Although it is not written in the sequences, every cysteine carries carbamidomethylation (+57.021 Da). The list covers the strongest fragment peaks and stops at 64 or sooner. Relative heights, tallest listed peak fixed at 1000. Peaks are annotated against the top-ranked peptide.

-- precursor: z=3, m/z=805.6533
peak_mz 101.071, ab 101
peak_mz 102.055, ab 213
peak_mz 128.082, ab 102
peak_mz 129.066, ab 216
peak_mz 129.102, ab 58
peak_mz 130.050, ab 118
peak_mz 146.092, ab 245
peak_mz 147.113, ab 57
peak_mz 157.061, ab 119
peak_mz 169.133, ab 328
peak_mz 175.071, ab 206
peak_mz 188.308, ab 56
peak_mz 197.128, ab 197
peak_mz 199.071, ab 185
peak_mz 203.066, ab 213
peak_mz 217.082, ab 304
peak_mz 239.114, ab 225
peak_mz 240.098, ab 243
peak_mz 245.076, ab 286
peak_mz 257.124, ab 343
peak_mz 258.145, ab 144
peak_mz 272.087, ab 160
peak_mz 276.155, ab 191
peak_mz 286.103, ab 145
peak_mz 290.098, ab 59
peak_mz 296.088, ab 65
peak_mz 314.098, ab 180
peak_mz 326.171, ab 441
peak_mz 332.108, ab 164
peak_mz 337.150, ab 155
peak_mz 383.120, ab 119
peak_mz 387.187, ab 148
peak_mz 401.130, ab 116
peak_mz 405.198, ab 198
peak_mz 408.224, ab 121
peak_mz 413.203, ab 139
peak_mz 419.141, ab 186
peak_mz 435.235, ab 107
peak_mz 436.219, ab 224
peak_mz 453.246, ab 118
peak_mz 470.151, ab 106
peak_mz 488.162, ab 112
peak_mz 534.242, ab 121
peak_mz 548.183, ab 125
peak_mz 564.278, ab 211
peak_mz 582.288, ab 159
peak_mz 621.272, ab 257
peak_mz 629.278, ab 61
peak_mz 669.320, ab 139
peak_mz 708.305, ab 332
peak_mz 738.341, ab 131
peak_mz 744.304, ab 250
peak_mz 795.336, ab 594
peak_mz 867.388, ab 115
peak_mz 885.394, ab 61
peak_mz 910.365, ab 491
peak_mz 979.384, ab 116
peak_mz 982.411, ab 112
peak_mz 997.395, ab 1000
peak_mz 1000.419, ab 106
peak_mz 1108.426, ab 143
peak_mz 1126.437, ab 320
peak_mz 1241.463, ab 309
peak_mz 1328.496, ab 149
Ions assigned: y9+ 997.395, y7+ 795.336, y8+ 910.365, int(PVE) 326.171, b2+ 257.124, y6+ 708.305, int(PV-CO) 169.133, y10+ 1126.437, y11+ 1241.463, int(ES) 217.082, int(ED) 245.076, y5+ 621.272, b2-NH3+ 240.098, b2-H2O+ 239.114, b4-NH3+ 436.219, immonium E 102.055, int(DS) 203.066, b5-H2O+ 564.278, int(SS) 175.071, y3+ 405.198, int(PV) 197.128, y2+ 276.155, int(SSED) 419.141, int(ES-H2O) 199.071, int(SED-H2O) 314.098, int(SED) 332.108, int(DSS-H2O) 272.087, b5+ 582.288, b3-NH3+ 337.150, y12+ 1328.496, y3-H2O+ 387.187, y2-H2O+ 258.145, y10-H2O+ 1108.426, int(PVES) 413.203, b6+ 669.320, b7-H2O+ 738.341, y4+ 534.242, int(SS-H2O) 157.061, b4+ 453.246, y9-H2O+ 979.384, b8-H2O+ 867.388, b9-H2O+ 982.411, b4-H2O+ 435.235, b9+ 1000.419, a1+ 101.071, b8+ 885.394, int(PVESSE) 629.278, int(DSS) 290.098, y1-H2O+ 129.102, y1+ 147.113
Possible peptides: {"QQPVESSEDSSDESDSSSEEEK": "99%"}
Modified residues: none; Formula: C92H143N25O51; Calculated monoisotopic mass: 2413.9365 Da; Precursor mass error: +0.7 ppm; Cleavages seen: 18 of 21; Source protein: Nucleolar and coiled-body phosphoprotein 1 (NOLC1, Q14978); Organism: Homo sapiens; Order taken from the database: P3-V4, S7-E8

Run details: Origin (species): Homo sapiens. Sample conditions: material: T lymphocyte nuclei; extract: TiO2 phosphopeptide enrichment; silac mix: resting vs IL-2 stimulated 5 min. Digestion enzyme: trypsin. Dissociation method: HCD.